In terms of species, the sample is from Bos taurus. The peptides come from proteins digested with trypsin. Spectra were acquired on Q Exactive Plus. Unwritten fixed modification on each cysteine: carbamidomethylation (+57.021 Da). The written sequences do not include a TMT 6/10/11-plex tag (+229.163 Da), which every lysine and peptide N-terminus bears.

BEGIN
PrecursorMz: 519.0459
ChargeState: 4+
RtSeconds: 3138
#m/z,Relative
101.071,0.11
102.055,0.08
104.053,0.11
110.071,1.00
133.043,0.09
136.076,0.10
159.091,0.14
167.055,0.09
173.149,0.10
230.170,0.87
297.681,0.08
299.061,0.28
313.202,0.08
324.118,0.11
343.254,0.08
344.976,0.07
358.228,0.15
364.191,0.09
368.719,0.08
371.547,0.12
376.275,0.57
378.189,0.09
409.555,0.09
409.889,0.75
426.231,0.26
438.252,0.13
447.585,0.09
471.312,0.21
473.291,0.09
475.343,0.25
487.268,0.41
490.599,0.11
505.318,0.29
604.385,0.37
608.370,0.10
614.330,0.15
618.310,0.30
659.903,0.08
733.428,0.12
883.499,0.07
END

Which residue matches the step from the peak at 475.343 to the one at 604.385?
Measured gap 129.042 versus residue mass 129.043: a match to glutamate (E).

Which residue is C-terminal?
Lysine (K)

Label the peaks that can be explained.
376.28 [y1], 475.34 [y2], 604.39 [y3], 733.43 [y4], 659.90 [y7(2+)], 358.23 [b1], 487.27 [b2], 618.31 [b3], 378.19 [b4(2+)], 371.55 [b5(3+)], 614.33 [b6(2+)], 409.89 [b6(3+)], 447.59 [b7(3+)], 490.60 [b8(3+)], 473.29 [KD internal], 101.07 [imm. Q], 102.06 [imm. E], 104.05 [imm. M], 110.07 [imm. H], 230.17 [tag ion]

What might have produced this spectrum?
{"QEMHKDLEEVK": 0.99}

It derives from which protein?
Apolipoprotein A-I (APOA1, P15497), residues 107 to 117.

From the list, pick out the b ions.
b1, b2, b3, b4, b5, b6, b7 and b8.

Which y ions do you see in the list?
y1, y2, y3, y4 and y7.